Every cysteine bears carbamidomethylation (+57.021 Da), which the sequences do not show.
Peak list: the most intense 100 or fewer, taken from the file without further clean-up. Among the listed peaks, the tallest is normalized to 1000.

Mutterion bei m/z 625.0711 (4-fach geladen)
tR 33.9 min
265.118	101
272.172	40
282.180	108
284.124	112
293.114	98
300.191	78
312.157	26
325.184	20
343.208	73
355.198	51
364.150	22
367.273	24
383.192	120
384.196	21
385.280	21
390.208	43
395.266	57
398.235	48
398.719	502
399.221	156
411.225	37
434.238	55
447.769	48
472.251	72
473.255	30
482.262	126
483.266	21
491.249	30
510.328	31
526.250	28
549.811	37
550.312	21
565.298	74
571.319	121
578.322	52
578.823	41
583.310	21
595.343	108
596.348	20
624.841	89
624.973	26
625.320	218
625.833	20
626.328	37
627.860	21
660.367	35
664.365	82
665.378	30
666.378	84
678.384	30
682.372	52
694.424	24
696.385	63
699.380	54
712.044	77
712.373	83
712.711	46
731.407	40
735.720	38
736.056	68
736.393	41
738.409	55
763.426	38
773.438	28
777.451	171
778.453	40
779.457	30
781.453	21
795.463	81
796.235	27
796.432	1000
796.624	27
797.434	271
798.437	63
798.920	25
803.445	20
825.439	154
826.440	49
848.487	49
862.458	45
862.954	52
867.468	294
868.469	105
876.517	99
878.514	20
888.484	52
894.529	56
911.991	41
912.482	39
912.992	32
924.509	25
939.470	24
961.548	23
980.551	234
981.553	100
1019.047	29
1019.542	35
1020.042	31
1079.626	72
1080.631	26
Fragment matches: no ion series assigned
Rank 1: unidentified
Observed mass: 2496.255 Da

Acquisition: The biological source of the sample is Myxococcus xanthus DK 1622. The digesting enzyme was trypsin. These are HCD spectra acquired on Orbitrap Exploris 480.